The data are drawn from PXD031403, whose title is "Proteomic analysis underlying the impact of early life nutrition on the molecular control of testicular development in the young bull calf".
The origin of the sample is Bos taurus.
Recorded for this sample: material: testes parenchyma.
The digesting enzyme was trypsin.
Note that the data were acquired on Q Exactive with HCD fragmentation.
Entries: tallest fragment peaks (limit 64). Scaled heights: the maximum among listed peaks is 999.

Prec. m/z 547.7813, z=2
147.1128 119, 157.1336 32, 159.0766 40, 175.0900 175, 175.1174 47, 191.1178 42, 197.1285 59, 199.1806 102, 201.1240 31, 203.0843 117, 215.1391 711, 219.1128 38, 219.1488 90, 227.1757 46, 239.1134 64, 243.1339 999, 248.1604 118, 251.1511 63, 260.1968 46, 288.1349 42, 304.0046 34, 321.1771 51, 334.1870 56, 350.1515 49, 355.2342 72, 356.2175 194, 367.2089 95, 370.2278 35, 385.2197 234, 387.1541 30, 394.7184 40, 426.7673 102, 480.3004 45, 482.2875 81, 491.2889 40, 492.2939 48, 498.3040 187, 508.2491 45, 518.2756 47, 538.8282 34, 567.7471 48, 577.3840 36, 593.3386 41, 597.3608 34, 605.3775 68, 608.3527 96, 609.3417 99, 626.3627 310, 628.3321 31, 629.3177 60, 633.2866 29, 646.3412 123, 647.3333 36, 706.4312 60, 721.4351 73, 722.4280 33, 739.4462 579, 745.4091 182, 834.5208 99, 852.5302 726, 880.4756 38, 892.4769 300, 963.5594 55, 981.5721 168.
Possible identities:
#1 AMFVQEELK (confidence 99%)
Modifications: none
Elemental formula: C49H79N11O15S
Monoisotopic mass: 1093.5478 Da
Precursor mass error: +0.2 ppm
Share of listed intensity explained: 15%
Measured neutral mass: 1093.548 Da
Residues whose order the peaks leave open: A1-M2, Q5-E7
Annotated peaks: 147.11 -> y1, 175.09 -> a2, 203.08 -> b2, 260.20 -> y2, 350.15 -> b3, 628.33 -> y5-H2O, 629.32 -> y5-NH3, 646.34 -> y5, 745.41 -> y6, 892.48 -> y7